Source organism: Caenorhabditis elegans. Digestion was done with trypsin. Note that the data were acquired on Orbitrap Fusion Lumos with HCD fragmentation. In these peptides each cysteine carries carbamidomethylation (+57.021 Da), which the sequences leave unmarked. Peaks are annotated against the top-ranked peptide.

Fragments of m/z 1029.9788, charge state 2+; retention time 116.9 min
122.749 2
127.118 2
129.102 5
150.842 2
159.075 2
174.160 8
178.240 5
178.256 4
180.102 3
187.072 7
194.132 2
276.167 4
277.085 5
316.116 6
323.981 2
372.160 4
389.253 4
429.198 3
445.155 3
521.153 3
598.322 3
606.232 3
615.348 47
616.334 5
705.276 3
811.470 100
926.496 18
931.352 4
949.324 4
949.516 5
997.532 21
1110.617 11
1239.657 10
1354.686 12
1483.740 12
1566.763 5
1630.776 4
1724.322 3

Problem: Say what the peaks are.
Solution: y2 = 276.17, y3 = 389.25, y5 = 615.35, y7 = 811.47, y8 = 926.50, y9 = 997.53, y10 = 1110.62, y11 = 1239.66, y12 = 1354.69, y13 = 1483.74, y14 = 1630.78, b2 = 187.07, b3 = 316.12, b4 = 429.20, b6 = 705.28, y5-NH3 = 598.32, y14-CH4SO = 1566.76, a2 = 159.08, int(M(ox)E) = 277.09, int(M(ox)EDE) = 521.15

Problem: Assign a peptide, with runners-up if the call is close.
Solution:
#1 GEELM(ox)EDELADPVPEITR (99%)

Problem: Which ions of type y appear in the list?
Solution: y2, y3, y5, y7, y8, y9, y10, y11, y12, y13 and y14.

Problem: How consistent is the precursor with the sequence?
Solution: Calculated m/z 1029.9804 implies an error of -1.6 ppm.